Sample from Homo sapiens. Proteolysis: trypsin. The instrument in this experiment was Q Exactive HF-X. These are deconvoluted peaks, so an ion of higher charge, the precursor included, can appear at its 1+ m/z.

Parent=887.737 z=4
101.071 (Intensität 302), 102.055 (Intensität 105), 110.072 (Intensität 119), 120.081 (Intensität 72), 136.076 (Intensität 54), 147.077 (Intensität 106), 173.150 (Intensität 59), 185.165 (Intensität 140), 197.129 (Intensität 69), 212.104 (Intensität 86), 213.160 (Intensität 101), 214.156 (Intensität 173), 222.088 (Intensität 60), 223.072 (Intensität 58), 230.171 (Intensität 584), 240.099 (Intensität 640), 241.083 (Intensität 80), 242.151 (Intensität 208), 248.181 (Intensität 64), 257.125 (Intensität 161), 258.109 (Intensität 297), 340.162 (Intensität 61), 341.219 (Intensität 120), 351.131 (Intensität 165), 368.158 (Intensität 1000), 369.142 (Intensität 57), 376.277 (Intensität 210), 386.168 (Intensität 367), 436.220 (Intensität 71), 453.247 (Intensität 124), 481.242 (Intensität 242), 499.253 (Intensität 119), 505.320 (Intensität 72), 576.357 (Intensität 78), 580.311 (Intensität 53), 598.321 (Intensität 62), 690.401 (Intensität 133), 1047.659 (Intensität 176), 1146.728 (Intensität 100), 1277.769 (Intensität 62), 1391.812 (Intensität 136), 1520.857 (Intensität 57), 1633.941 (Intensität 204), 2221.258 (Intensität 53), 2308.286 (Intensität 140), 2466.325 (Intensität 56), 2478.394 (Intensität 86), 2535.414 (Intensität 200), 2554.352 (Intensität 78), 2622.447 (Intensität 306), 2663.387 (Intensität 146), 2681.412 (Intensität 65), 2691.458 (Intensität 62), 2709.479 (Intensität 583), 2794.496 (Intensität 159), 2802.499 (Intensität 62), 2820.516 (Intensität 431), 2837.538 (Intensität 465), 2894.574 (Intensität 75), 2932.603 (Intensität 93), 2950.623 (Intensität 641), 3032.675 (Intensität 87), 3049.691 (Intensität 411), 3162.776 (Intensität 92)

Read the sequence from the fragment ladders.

Since the precursor at m/z 887.737 has charge 4+, its neutral mass is 3546.919 Da.

y ions read from the C-terminal end; the starting point is water plus a proton (19.018):
y1 376.277: +357.259 = K(+229.16)
y2 505.320: +129.043 = E
y3 576.357: +71.037 = A
y4 690.401: +114.044 = N
y5 1047.659: +357.258 = K(+229.16)
y6 1146.728: +99.069 = V
y7 1277.769: +131.041 = M
y8 1391.812: +114.043 = N
y9 1520.857: +129.045 = E
y10 1633.941: +113.084 = L/I
y? 2221.258: +587.317 = an open gap
y? 2308.286: +87.028 = S
y? 2478.394: +170.108 = possibly A + V, or G + L/I
y? 2535.414: +57.020 = G
y? 2622.447: +87.033 = S
y? 2709.479: +87.032 = S
y? 2837.538: +128.059 = Q
y? 2950.623: +113.085 = L/I
y? 3049.691: +99.068 = V
y? 3162.776: +113.085 = L/I
Gap from the last y ion to MH+: 385.15 = an open gap

b ladder from the N-terminus, baseline proton = 1.007:
b2 258.109: +257.102 = possibly A + W, or C(+57.02) + P, or E + Q
b3 386.168: +128.059 = Q
b4 499.253: +113.085 = L/I
b5 598.321: +99.068 = V

Partial sequence: [257.102 Da]QLVLQSSG[170.108 Da]S[587.317 Da]LENMVK[TMT6plex]NAEK[TMT6plex]. L stands for leucine or isoleucine, which have the same mass.

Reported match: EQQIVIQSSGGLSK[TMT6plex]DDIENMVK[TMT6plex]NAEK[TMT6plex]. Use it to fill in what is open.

EQ weighs 257.101, for the gap of 257.102.
GL weighs 170.106, for the gap of 170.108.
K[TMT6plex]DD weighs 587.312, for the gap of 587.317.
Total: 3546.917 Da calculated, 3546.919 Da from the precursor.

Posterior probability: 0.99
Fragment matches:
Q immonium: 101.071
a1: 102.055
IV-CO internal: 185.165
IV internal: 213.160
QI-CO internal: 214.156
whole tag: 230.171
b2-H2O: 240.099
b2-NH3: 241.083
QI internal: 242.151
QQ internal: 257.125
b2: 258.109
QIV internal: 341.219
b3-H2O: 368.158
b3-NH3: 369.142
y1: 376.277
b3: 386.168
b4-H2O: 481.242
b4: 499.253
y2: 505.320
y3: 576.357
b5-H2O: 580.311
b5: 598.321
y4: 690.401
y5: 1047.659
y6: 1146.728
y7: 1277.769
y8: 1391.812
y9: 1520.857
y10: 1633.941
y13: 2221.258
y14: 2308.286
y16: 2478.394
y17: 2535.414
y18: 2622.447
y19-H2O: 2691.458
y19: 2709.479
y20-NH3: 2820.516
y20: 2837.538
y21-H2O: 2932.603
y21: 2950.623
y22-NH3: 3032.675
y22: 3049.691
y23: 3162.776